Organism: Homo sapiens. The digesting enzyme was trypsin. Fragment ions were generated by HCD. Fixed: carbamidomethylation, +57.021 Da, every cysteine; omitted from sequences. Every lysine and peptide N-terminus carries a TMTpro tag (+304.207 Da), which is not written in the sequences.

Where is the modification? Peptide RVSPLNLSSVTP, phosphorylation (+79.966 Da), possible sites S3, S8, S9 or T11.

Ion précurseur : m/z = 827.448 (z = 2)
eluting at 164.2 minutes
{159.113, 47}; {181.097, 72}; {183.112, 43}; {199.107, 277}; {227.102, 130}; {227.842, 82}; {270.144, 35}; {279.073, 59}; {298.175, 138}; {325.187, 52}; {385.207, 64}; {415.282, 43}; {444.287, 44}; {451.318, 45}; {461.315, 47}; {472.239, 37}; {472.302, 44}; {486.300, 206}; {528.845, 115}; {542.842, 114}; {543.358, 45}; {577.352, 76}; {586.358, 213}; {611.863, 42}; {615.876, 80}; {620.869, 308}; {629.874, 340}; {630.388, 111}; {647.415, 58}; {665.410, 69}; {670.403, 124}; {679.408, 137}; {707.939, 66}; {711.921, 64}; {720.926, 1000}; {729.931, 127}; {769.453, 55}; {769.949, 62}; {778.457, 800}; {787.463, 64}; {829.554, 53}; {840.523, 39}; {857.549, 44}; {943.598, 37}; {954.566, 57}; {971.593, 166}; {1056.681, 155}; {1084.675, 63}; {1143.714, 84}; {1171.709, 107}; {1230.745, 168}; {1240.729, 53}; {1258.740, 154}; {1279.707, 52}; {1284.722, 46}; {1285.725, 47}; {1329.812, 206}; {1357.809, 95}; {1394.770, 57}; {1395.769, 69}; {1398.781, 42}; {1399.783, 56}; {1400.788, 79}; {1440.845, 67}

On the basis of b9(2+) at 629.874, b10(2+) at 679.408 and b9 at 1258.740, the site that fits is T11, not S9. T11 accounts for b8(2+) at 586.358, b9(2+) at 629.874 and b9 at 1258.740, which S8 cannot do. When tested against b6(2+) at 486.300, b8(2+) at 586.358 and b9(2+) at 629.874, the placement at T11 holds and the placement at S3 does not. Site assignment: T11 (RVSPLNLSSVT[Phospho]P).

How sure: 0.99
Annotated peaks: 199.107 [y2-H3PO4] | 279.073 [y2-H2O] | 298.175 [y3-H3PO4] | 325.187 [internal PLN] | 385.207 [y4-H3PO4] | 461.315 [b1] | 472.239 [y5-H3PO4] | 486.300 [b6(2+)] | 542.842 [b7(2+)] | 543.358 [b2-NH3] | 577.352 [b8-H2O(2+)] | 586.358 [b8(2+)] | 620.869 [b9-H2O(2+)] | 629.874 [b9(2+)] | 630.388 [b3-NH3] | 647.415 [b3] | 670.403 [b10-H2O(2+)] | 679.408 [b10(2+)] | 720.926 [b11-H3PO4(2+)] | 778.457 [precursor-H3PO4(2+)] | 829.554 [a5] | 840.523 [b5-NH3] | 857.549 [b5] | 943.598 [a6] | 954.566 [b6-NH3] | 971.593 [b6] | 1056.681 [a7] | 1084.675 [b7] | 1143.714 [a8] | 1171.709 [b8] | 1230.745 [a9] | 1240.729 [b9-H2O] | 1258.740 [b9] | 1329.812 [a10] | 1357.809 [b10] | 1440.845 [b11-H3PO4]